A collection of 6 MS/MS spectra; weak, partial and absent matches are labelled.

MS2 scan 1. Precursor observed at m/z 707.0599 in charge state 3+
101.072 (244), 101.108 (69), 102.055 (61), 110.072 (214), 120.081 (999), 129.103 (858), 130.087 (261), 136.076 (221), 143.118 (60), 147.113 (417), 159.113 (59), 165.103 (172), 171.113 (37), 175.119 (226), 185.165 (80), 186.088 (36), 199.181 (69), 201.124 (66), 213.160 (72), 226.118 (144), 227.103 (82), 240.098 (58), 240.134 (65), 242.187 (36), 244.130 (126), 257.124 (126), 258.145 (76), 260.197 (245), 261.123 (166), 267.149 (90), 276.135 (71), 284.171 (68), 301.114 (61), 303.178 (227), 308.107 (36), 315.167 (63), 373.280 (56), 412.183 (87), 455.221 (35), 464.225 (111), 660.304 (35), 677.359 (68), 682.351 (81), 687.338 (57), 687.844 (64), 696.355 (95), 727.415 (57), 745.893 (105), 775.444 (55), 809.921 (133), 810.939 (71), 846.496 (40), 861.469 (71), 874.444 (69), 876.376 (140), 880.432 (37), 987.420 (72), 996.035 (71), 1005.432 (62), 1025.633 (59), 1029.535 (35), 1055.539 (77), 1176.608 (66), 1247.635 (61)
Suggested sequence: KDANAAFYGRPVTVQQILK - 99%
Molecular formula: C96H155N27O27
Monoisotopic mass: 2118.1586 Da
Precursor error: -0.3 ppm
Share of listed intensity explained: 60%
Protein: DUF500 and UBA/TS-N domain-containing protein (NCU05881, Q7S527)
Residues: 409-427
Precursor neutral mass: 2118.158 Da
Fragment annotation: [(101.072, "Imm-Q"), (101.108, "a1"), (120.081, "Imm-F"), (129.103, "y1-H2O"), (130.087, "y1-NH3"), (136.076, "Imm-Y"), (147.113, "y1"), (186.088, "internal AN"), (201.124, "internal VT"), (226.118, "b2-H2O"), (227.103, "b2-NH3"), (242.187, "y2-H2O"), (244.130, "b2"), (257.124, "internal QQ"), (260.197, "y2"), (301.114, "internal DAN"), (315.167, "b3"), (373.280, "y3"), (412.183, "b4-NH3"), (687.844, "b13-NH3^2"), (696.355, "b13^2"), (745.893, "b14^2"), (809.921, "b15^2"), (996.035, "y18^2"), (1025.633, "y9")]

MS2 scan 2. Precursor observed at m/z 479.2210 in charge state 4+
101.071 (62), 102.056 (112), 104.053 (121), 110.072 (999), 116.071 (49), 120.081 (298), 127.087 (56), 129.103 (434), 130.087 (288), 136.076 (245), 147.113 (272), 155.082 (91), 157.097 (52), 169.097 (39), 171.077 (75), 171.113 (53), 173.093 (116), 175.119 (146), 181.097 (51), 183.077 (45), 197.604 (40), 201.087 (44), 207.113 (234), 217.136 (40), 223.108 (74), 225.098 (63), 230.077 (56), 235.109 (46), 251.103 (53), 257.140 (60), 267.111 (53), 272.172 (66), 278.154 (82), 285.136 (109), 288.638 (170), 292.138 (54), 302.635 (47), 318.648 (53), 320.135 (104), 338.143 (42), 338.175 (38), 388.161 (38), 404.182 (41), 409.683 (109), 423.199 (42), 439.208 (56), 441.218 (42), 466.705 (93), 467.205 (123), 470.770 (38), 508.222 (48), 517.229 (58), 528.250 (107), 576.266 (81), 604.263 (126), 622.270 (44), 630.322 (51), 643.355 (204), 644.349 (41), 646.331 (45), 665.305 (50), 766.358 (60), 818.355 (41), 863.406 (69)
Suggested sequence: EAHFHVDNTPTHSYMK - 99%
Molecular formula: C84H120N24O26S
Monoisotopic mass: 1912.8526 Da
Precursor error: +1.2 ppm
Share of listed intensity explained: 69%
Protein: Mannosyl-oligosaccharide glucosidase (NCU01768, Q7RU87)
Residues: 117-132
Precursor neutral mass: 1912.855 Da
Fragment annotation: [(102.056, "a1"), (104.053, "Imm-M"), (110.072, "Imm-H"), (120.081, "Imm-F"), (129.103, "y1-H2O"), (130.087, "y1-NH3"), (136.076, "Imm-Y"), (147.113, "y1"), (173.093, "a2"), (183.077, "b2-H2O"), (201.087, "b2"), (223.108, "internal SY-CO"), (225.098, "internal HS"), (230.077, "internal DN"), (251.103, "internal SY"), (257.140, "internal HF-CO"), (278.154, "y2"), (285.136, "internal HF"), (302.635, "b5-H2O^2"), (320.135, "b3-H2O"), (338.143, "b3"), (388.161, "internal HSY"), (409.683, "b7-H2O^2"), (423.199, "y7-H2O^2"), (441.218, "y3"), (466.705, "b8-H2O^2"), (467.205, "b4-H2O"), (517.229, "b9-H2O^2"), (528.250, "y4"), (604.263, "b5-H2O"), (622.270, "b5"), (665.305, "y5"), (766.358, "y6"), (818.355, "b7-H2O"), (863.406, "y7")]

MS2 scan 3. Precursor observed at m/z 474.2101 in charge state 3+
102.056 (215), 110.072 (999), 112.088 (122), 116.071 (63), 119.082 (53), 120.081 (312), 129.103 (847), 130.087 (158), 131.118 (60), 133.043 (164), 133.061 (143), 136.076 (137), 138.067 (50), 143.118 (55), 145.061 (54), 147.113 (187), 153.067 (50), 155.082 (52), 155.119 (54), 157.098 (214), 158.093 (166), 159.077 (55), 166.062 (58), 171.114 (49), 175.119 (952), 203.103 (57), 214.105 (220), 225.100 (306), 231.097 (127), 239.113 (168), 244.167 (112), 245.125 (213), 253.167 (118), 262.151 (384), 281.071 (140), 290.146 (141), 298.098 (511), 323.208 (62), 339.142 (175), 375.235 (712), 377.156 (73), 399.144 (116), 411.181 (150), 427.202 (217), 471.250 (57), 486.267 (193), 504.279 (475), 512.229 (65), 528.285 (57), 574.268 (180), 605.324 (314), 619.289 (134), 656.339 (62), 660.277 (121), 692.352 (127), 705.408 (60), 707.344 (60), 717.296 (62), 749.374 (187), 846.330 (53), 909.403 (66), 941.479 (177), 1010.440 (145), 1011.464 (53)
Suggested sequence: IC[Carbamidomethyl]HTC[Carbamidomethyl]GSTELSR - 90%
Molecular formula: C55H93N19O21S2
Monoisotopic mass: 1419.6235 Da
Precursor error: -10.6 ppm
Share of listed intensity explained: 56%
Protein: dynamin GTPase (NCU09808, Q7SDJ3)
Residues: 458-469
Precursor neutral mass: 1419.608 Da
Fragment annotation: [(102.056, "Imm-E"), (110.072, "Imm-H"), (112.088, "Imm-R-NH3"), (133.043, "Imm-C(cam)"), (145.061, "internal GS"), (158.093, "y1-NH3"), (175.119, "y1"), (203.103, "internal TE-CO"), (231.097, "internal TE"), (239.113, "internal HT"), (245.125, "y2-NH3"), (262.151, "y2"), (298.098, "internal C[Carbamidomethyl]H"), (375.235, "y3"), (399.144, "internal C[Carbamidomethyl]HT"), (411.181, "b3"), (486.267, "y4-H2O"), (504.279, "y4"), (512.229, "b4"), (574.268, "y10^2"), (605.324, "y5"), (692.352, "y6"), (749.374, "y7"), (909.403, "y8")]

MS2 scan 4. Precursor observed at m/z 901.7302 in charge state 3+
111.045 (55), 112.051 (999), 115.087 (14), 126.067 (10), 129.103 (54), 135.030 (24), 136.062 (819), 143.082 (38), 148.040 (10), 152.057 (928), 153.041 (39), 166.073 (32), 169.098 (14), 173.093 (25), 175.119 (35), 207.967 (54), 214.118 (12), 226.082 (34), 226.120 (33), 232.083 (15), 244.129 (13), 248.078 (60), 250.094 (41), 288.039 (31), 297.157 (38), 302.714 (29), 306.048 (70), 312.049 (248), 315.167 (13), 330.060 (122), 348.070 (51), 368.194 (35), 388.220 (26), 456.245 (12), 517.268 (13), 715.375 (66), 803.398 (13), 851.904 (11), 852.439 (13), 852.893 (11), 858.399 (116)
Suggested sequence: AAATAATAS[Phospho]PTEKPST[Phospho]PKTEDEGPSK - 15% / AAATAATASPTEKPS[Phospho]T[Phospho]PKTEDEGPSK - 5% / AAATAATASPTEKPST[Phospho]PKT[Phospho]EDEGPSK - 5% / AAATAATAS[Phospho]PTEKPS[Phospho]TPKTEDEGPSK - 5% / something else - 70%
The fragments leave the site open.
Precursor neutral mass: 2702.169 Da
Fragment annotation for the first candidate: [(115.087, "a2"), (129.103, "y1-H2O"), (143.082, "b2"), (214.118, "b3"), (297.157, "b4-H2O"), (315.167, "b4"), (368.194, "b5-H2O"), (388.220, "y4"), (517.268, "y5")]

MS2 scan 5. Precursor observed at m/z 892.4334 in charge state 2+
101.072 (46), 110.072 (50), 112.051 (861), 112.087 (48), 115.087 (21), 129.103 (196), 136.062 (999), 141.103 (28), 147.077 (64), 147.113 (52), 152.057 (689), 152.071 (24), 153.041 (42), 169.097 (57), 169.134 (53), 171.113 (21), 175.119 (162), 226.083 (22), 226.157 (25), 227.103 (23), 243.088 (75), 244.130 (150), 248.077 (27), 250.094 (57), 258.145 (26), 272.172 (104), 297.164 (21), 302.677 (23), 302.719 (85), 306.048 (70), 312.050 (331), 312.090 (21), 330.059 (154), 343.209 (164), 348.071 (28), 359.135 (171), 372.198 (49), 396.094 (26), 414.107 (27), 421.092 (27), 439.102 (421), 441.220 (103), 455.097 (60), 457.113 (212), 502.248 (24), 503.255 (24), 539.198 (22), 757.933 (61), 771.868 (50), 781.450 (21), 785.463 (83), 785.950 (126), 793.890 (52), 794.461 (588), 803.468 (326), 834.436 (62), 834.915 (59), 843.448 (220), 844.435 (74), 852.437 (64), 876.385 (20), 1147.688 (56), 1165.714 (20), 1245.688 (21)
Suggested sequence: TNRS[Phospho]PVKVVVNS[Phospho]PAR - 90%
Molecular formula: C69H124N24O27P2
Monoisotopic mass: 1782.8543 Da
Precursor error: -1.1 ppm
Share of listed intensity explained: 10%
Protein: CENP-C homolog (cen-c, Q7RV28)
Residues: 113-127
Precursor neutral mass: 1782.852 Da
Fragment annotation: [(112.087, "Imm-R-NH3"), (175.119, "y1"), (343.209, "y3"), (372.198, "b3"), (441.220, "b4-H3PO4"), (539.198, "b4"), (843.448, "parent-H3PO4^2"), (1147.688, "y11-H3PO4")]

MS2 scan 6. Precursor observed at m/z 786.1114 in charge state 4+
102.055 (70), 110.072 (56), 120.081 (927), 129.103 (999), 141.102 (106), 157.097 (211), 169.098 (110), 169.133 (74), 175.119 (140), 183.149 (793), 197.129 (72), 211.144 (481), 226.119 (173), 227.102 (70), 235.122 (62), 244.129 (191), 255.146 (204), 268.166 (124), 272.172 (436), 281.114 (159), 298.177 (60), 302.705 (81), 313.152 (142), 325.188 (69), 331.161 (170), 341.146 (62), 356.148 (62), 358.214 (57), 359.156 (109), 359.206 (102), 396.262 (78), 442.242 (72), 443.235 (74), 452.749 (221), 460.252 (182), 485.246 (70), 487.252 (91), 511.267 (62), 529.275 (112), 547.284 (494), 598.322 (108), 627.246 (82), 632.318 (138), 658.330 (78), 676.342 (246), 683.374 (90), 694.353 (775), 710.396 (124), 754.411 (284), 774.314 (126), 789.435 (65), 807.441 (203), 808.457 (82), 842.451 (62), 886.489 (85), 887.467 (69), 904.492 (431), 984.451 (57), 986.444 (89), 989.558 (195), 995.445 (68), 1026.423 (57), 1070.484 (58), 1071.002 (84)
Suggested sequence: GVSDKPVAPEEMS[Phospho]PHPDDTPAPLFSTSPR - 80% / GVSDKPVAPEEMSPHPDDT[Phospho]PAPLFSTSPR - 20%
The fragments leave the site open.
Protein: Extragenic suppressor of kinetochore protein 1 (NCU15835, V5IMC7)
Residues: 595-623
Precursor neutral mass: 3140.416 Da
Fragment annotation for the first candidate: [(102.055, "Imm-E"), (110.072, "Imm-H"), (120.081, "Imm-F"), (129.103, "a2"), (141.102, "internal AP-CO"), (157.097, "b2"), (169.098, "internal AP"), (169.133, "internal PV-CO"), (175.119, "y1"), (183.149, "internal PL-CO"), (197.129, "internal PV"), (211.144, "internal PL"), (226.119, "b3-H2O"), (227.102, "internal PE"), (235.122, "b5-H2O^2"), (244.129, "b3"), (255.146, "y2-NH3"), (268.166, "internal PVA"), (272.172, "y2"), (331.161, "a4"), (341.146, "b4-H2O"), (356.148, "internal PEE"), (358.214, "internal PLF"), (359.156, "b4"), (359.206, "y3"), (396.262, "internal KPVA"), (442.242, "y4-H2O"), (452.749, "y8^2"), (460.252, "y4"), (487.252, "b5"), (529.275, "y5-H2O"), (547.284, "y5"), (676.342, "y6-H2O"), (683.374, "b7"), (694.353, "y6"), (754.411, "b8"), (807.441, "y7"), (887.467, "y8-NH3"), (904.492, "y8"), (986.444, "b19-H3PO4^2"), (1026.423, "b19-H2O^2"), (1070.484, "b21-H3PO4^2")]

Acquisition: Sample origin: Neurospora crassa. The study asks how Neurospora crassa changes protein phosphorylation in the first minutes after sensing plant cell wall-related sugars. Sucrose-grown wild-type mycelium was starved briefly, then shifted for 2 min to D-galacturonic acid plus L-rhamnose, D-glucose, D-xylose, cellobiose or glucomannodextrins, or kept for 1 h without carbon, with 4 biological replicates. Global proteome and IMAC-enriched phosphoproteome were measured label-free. Digestion of the proteins employed trypsin. The instrument used was Q Exactive.